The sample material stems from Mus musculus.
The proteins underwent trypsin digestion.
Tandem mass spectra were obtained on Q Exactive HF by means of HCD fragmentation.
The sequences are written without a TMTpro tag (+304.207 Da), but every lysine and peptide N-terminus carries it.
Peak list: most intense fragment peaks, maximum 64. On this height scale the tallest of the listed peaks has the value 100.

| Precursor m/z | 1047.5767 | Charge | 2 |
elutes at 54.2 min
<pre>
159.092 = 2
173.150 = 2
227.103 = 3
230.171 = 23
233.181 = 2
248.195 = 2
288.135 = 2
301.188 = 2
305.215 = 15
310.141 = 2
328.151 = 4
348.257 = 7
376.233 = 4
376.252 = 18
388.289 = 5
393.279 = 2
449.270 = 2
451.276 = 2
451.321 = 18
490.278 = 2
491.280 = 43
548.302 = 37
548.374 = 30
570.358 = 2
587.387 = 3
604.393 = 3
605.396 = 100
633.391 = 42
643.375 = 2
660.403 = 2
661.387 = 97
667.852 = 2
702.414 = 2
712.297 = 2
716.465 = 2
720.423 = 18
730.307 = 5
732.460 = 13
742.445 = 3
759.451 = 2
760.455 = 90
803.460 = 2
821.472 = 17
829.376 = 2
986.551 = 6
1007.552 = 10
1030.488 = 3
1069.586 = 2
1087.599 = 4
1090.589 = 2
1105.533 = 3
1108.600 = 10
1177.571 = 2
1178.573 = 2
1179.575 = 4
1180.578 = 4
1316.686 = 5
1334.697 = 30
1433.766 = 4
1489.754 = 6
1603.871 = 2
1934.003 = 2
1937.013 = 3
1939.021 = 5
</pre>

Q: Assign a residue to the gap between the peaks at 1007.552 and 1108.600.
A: The gap is 101.048, which matches threonine (T), residue mass 101.048.

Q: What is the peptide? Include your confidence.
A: ADGIVPETWTDGPK - firm, 99%

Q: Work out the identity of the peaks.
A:
imm. W	159.092
int(PE)	227.103
int(TW)	288.135
tag ion	305.215
int(PET-H2O)	310.141
int(PET)	328.151
a1	348.257
b1	376.252
y1	451.321
b2	491.280
b3	548.302
y2	548.374
y3-H2O	587.387
y3	605.396
a4	633.391
b4-H2O	643.375
b4	661.387
y9(2+)	667.852
y4-H2O	702.414
y4	720.423
int(PETWTD)	730.307
a5	732.460
b5-H2O	742.445
b5	760.455
y5-H2O	803.460
y5	821.472
b7	986.551
y6	1007.552
b8-H2O	1069.586
b8	1087.599
y7-H2O	1090.589
y7	1108.600
y9-H2O	1316.686
y9	1334.697
y10	1433.766
b11	1489.754
y12	1603.871